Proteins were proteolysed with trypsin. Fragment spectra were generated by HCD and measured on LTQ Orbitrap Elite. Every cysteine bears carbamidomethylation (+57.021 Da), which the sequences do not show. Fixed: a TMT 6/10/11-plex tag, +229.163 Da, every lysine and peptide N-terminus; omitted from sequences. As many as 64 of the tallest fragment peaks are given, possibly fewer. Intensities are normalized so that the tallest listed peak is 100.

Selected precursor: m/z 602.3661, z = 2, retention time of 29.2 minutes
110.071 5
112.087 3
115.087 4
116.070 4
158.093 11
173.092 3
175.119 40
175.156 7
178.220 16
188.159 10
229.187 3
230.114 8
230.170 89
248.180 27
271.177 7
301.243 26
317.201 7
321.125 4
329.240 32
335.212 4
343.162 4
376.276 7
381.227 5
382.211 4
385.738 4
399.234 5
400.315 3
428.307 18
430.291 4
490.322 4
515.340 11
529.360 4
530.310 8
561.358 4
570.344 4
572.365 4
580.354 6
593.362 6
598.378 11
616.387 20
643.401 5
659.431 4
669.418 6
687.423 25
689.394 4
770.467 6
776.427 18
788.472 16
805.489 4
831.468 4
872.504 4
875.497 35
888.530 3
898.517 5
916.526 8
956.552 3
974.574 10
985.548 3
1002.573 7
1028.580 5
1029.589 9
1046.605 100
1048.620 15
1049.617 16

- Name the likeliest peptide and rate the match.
  VVSTATQLR, probability 0.99

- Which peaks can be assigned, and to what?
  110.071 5 ?
112.087 3 R-17 immonium
115.087 4 ?
116.070 4 ?
158.093 11 y1-17
173.092 3 int(TA)
175.119 40 y1
175.156 7 ?
178.220 16 ?
188.159 10 ?
229.187 3 ?
230.114 8 int(TQ)
230.170 89 whole tag
248.180 27 ?
271.177 7 y2-17
301.243 26 a1
317.201 7 ?
321.125 4 ?
329.240 32 b1
335.212 4 ?
343.162 4 ?
376.276 7 ?
381.227 5 ?
382.211 4 ?
385.738 4 ?
399.234 5 y3-17
400.315 3 a2
428.307 18 b2
430.291 4 ?
490.322 4 ?
515.340 11 b3
529.360 4 ?
530.310 8 ?
561.358 4 ?
570.344 4 ?
572.365 4 ?
580.354 6 ?
593.362 6 p-18(2+)
598.378 11 b4-18
616.387 20 b4
643.401 5 ?
659.431 4 a5
669.418 6 b5-18
687.423 25 b5
689.394 4 y6
770.467 6 b6-18
776.427 18 y7
788.472 16 b6
805.489 4 ?
831.468 4 ?
872.504 4 ?
875.497 35 y8
888.530 3 a7
898.517 5 b7-18
916.526 8 b7
956.552 3 ?
974.574 10 ?
985.548 3 ?
1002.573 7 ?
1028.580 5 ?
1029.589 9 ?
1046.605 100 ?
1048.620 15 ?
1049.617 16 ?

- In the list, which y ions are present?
  y1, y6, y7 and y8.

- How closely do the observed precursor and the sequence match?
  m/z calculated: 602.3666. Resulting error: -0.8 ppm.

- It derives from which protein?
  Reticulon-2 (Rtn2, O70622), residues 366 to 374.